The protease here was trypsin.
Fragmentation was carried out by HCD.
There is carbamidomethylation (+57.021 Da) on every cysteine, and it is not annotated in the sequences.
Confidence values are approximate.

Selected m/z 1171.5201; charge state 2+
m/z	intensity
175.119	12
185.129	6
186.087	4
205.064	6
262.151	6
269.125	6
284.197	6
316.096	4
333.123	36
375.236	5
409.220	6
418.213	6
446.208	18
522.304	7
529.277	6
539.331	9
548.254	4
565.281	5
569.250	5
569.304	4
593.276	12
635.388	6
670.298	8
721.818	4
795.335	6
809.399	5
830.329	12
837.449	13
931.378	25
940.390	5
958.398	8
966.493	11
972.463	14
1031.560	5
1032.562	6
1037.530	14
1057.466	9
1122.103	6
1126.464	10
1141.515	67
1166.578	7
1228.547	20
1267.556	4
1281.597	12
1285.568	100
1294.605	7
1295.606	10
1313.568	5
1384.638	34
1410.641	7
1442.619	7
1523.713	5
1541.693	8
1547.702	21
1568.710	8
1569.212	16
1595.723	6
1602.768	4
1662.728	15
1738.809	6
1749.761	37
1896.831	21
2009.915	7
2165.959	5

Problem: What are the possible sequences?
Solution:
  M(ox)GQLFSDYVGSPITCTCFSR	secure

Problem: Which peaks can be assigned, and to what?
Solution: {"175.12": "y1 +R", "262.15": "y2 +S", "409.22": "y3 +F", "569.25": "y4 +C", "670.30": "y5 +T", "830.33": "y6 +C", "931.38": "y7 +T", "1141.52": "y9 +PI", "1228.55": "y10 +S", "1285.57": "y11 +G", "1384.64": "y12 +V", "1547.70": "y13 +Y", "1662.73": "y14 +D", "1749.76": "y15 +S", "1896.83": "y16 +F", "2009.92": "y17 +L", "205.06": "b2 +M(ox)G", "333.12": "b3 +Q", "446.21": "b4 +L", "593.28": "b5 +F", "795.34": "b7 +SD", "958.40": "b8 +Y", "1057.47": "b9 +V", "1267.56": "y11-H2O", "269.13": "b3-CH4SO", "316.10": "b3-NH3", "529.28": "b5-CH4SO", "940.39": "b8-H2O", "418.21": "a4", "565.28": "a5", "186.09": "internal GQ"}

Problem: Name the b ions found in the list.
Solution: b2, b3, b4, b5, b7, b8 and b9.

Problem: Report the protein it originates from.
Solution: WD repeat domain-containing protein 83 (WDR83, Q9BRX9), residues 182 to 201.